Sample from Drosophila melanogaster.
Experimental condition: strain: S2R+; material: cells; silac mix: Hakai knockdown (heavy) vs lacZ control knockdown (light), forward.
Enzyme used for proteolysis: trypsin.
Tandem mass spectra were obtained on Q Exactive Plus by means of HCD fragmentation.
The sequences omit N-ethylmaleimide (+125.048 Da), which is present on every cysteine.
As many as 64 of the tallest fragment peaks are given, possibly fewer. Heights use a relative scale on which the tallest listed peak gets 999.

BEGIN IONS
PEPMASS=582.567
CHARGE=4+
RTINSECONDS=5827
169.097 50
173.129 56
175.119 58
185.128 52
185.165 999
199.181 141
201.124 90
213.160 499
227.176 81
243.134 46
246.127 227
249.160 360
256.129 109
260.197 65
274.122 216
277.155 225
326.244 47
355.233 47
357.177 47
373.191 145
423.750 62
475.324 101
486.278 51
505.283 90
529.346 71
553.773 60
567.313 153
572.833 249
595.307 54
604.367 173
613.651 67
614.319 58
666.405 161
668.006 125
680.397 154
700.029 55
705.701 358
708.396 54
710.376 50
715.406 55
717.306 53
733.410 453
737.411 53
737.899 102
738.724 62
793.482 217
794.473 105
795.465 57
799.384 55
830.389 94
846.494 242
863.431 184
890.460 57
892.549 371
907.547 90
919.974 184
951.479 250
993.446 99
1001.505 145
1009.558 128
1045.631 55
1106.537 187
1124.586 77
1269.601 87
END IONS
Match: IVLYIKEDQTDYLEESKIK
Chance of being right: 0.99
Modifications: none | Molecular formula: C106H171N23O35 | Bond coverage: 13 of 18 | Source protein: Heat shock protein 83 (Hsp83, P02828)
Peaks accounted for:
| m/z | ion |
|---|---|
| 260.197 | y2 |
| 475.324 | y4 |
| 604.367 | y5 |
| 733.410 | y6 |
| 846.494 | y7 |
| 423.750 | y7++ |
| 1009.558 | y8 |
| 505.283 | y8++ |
| 1124.586 | y9 |
| 799.384 | y13++ |
| 863.431 | y14++ |
| 919.974 | y15++ |
| 613.651 | y15+++ |
| 1001.505 | y16++ |
| 668.006 | y16+++ |
| 705.701 | y17+++ |
| 738.724 | y18+++ |
| 213.160 | b2 |
| 326.244 | b3 |
| 715.406 | y6-H2O |
| 185.165 | a2 |
| 243.134 | internal LE |
| 249.160 | internal LY-CO |
| 277.155 | internal LY |